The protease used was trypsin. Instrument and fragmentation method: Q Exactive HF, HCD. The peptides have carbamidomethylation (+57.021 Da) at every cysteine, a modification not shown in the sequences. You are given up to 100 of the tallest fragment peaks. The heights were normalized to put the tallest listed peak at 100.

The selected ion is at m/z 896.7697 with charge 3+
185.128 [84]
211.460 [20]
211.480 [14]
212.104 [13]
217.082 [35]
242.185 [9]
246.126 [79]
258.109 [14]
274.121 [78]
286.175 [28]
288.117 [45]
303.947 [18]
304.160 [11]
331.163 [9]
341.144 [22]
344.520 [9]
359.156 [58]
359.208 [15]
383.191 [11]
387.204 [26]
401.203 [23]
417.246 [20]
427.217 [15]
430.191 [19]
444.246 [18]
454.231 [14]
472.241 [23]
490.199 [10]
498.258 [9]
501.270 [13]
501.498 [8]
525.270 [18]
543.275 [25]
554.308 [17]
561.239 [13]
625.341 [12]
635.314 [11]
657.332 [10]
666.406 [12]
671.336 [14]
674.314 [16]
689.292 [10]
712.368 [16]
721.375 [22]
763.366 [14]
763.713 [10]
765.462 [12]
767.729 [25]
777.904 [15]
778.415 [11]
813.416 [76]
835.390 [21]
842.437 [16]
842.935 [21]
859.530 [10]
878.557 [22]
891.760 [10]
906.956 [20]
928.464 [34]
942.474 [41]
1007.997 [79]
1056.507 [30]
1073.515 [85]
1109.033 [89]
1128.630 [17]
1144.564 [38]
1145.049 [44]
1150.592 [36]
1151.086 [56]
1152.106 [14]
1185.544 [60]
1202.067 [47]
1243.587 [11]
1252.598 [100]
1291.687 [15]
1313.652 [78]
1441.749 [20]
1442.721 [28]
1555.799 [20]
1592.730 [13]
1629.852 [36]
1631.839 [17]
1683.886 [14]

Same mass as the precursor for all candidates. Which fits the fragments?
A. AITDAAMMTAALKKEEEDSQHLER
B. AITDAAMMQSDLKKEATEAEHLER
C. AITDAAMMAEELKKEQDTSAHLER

Which one? C, AITDAAMMAEELKKEQDTSAHLER. A count of matched b and y ions gives 16 for A, 16 for B and 30 for C.

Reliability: near certain
Fragment matches:
1252.598 → y22(2+)
1109.033 → y19(2+)
1073.515 → y18(2+)
185.128 → b2
1007.997 → y17(2+)
274.121 → internal AAM
1313.652 → y11
813.416 → y7
1185.544 → y10
359.156 → internal TDAA
1202.067 → y21(2+)
288.117 → internal TDA
942.474 → y16(2+)
1144.564 → y20(2+)
217.082 → internal TD
928.464 → y8
1056.507 → y9
286.175 → b3
543.275 → b6
401.203 → b4
472.241 → b5
721.375 → y12(2+)
842.935 → y14(2+) iso1
1441.749 → y12
417.246 → y3
906.956 → y15(2+)
444.246 → a5
525.270 → b6-H2O
554.308 → y4
842.437 → y14(2+)
712.368 → y6
674.314 → b7
777.904 → y13(2+)
454.231 → b5-H2O
258.109 → internal EQ
1683.886 → y14
625.341 → y5
1243.587 → y22-H2O(2+)
383.191 → b4-H2O
304.160 → y2
657.332 → y11(2+)
242.185 → internal LK